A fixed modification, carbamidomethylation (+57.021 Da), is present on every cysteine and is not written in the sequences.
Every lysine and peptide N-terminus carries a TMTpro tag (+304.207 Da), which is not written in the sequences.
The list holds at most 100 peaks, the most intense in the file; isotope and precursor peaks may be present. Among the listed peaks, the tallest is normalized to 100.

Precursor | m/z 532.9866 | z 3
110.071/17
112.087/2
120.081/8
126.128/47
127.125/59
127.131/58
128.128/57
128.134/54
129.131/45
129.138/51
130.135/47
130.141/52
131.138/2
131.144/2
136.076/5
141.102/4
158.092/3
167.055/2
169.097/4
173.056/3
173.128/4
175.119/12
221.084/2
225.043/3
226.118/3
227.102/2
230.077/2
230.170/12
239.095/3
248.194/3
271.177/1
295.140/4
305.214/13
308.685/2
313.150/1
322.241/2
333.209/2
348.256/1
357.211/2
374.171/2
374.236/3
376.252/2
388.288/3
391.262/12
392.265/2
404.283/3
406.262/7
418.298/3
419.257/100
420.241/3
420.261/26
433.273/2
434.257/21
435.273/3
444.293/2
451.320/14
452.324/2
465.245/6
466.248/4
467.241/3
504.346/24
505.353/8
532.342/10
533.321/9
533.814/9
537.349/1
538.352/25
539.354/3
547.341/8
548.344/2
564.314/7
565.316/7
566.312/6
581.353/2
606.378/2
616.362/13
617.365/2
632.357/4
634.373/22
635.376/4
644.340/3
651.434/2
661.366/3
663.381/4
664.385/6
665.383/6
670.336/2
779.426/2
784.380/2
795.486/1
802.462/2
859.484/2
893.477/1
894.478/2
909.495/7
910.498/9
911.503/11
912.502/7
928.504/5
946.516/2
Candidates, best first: {"ELSPAGSISK": "99%"}
Calculated monoisotopic mass: 1595.9380 Da | Error: +0.0 ppm | Matched intensity: 59% | Organism: Homo sapiens | Order not fixed by the main ion series: P4-A5
Fragment assignments: reporter ion (126.128), reporter ion (127.125), reporter ion (127.131), reporter ion (128.128), reporter ion (128.134), reporter ion (129.131), reporter ion (129.138), reporter ion (130.135), reporter ion (130.141), reporter ion (131.138), reporter ion (131.144), internal PAG (226.118), tag ion (305.214), internal SPAG (313.150), a1 (406.262), b1 (434.257), y1 (451.320), y1 isotope (452.324), y2 (538.352), y2 isotope (539.354), b2 (547.341), b2 isotope (548.344), a3 (606.378), b3-H2O (616.362), b3-H2O isotope (617.365), b3 (634.373), b3 isotope (635.376), y3 (651.434), y5 (795.486), b5 (802.462), b6 (859.484), b7-H2O (928.504), b7 (946.516)

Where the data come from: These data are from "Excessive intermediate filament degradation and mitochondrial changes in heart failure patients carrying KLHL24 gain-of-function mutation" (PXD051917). Source organism: Homo sapiens. Proteolytic enzyme: trypsin. Spectra were acquired by HCD fragmentation; the instrument was Orbitrap Exploris 480.